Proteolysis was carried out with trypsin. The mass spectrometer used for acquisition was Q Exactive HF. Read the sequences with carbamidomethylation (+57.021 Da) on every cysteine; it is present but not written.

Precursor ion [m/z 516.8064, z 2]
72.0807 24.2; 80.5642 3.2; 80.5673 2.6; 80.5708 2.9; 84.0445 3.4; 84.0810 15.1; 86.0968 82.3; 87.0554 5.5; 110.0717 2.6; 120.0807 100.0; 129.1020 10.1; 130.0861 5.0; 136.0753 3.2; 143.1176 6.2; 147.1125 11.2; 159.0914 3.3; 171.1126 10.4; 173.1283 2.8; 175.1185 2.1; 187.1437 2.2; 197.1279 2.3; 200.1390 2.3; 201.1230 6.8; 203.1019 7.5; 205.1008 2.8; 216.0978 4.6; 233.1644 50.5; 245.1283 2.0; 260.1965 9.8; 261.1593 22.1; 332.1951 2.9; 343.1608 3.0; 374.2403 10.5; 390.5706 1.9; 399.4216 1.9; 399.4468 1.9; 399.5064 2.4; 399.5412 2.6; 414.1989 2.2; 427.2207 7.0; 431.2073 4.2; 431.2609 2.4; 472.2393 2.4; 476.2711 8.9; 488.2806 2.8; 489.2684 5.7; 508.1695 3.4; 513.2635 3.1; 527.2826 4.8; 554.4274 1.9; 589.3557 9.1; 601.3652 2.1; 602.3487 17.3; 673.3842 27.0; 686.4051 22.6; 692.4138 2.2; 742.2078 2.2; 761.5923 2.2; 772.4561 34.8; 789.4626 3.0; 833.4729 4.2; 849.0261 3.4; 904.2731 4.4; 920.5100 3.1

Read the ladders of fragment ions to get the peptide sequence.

Precursor: m/z 516.8064; charge: 2+; neutral mass: 1031.598 Da.

y series, C-terminal residue first, counted from water plus a proton (19.018):
y1 147.1125: +128.0947 = K
y2 260.1965: +113.0840 = L/I
y3 374.2403: +114.0438 = N
y4 489.2684: +115.0281 = D
y5 602.3487: +113.0803 = L/I
y6 673.3842: +71.0355 = A
y7 772.4561: +99.0719 = V
Difference between MH+ and the last y ion: 260.15 = perhaps F + L/I (order unknown)

b ions: N-terminus first, starting mass one proton (1.007):
b2 261.1593: +260.1520 = perhaps F + L/I (order unknown)
b4 431.2609: +170.1016 = perhaps A + V, or G + L/I (order unknown)

Result: [260.1520 Da]VALDNLK, incomplete where a mass is shown. L is written for L/I.

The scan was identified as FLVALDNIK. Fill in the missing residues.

260.1520 = FL (calculated 260.152)
The whole peptide comes to 1031.602 Da, against 1031.598 measured.

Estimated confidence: 99%
Peak labels: 72.0807 imm(V); 84.0810 imm(K-17); 86.0968 imm(L/I); 87.0554 imm(N); 120.0807 imm(F); 129.1020 y1-18; 130.0861 y1-17; 143.1176 internal VA-28; 147.1125 y1; 171.1126 internal VA; 233.1644 a2; 260.1965 y2; 261.1593 b2; 343.1608 internal LDN; 374.2403 y3; 414.1989 internal ALDN; 431.2609 b4; 472.2393 y4-17; 489.2684 y4; 602.3487 y5; 673.3842 y6; 772.4561 y7